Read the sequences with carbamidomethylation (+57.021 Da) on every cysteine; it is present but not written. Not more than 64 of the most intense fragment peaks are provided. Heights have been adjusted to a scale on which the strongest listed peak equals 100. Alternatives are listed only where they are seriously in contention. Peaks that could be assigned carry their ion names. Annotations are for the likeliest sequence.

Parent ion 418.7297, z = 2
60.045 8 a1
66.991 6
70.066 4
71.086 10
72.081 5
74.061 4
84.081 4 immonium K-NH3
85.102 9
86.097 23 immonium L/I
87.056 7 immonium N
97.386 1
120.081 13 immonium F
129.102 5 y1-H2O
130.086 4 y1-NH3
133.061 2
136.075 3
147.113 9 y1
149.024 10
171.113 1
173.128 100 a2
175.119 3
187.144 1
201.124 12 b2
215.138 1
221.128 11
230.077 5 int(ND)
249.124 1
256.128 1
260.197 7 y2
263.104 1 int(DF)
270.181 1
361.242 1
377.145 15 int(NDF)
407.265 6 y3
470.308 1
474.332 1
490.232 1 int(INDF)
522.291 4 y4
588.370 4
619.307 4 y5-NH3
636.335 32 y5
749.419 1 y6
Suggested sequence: SINDFLK 0.99
Mods: none
Elemental formula: C38H61N9O12
Calculated mass: 835.4440 Da
Share of listed intensity explained: 76%
Backbone bonds with an ion: 6 of 6
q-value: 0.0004
Species: Nezara viridula
Neutral mass: 835.445 Da
Residues the ladder does not order: none

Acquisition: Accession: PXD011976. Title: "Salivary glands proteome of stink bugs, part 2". Sample species: Nezara viridula. Sample details: material: salivary glands; sex and stage: mature female; extract: soluble protein extract, trypsin digest. Digestion of the proteins employed trypsin. Data were collected on Q Exactive Plus.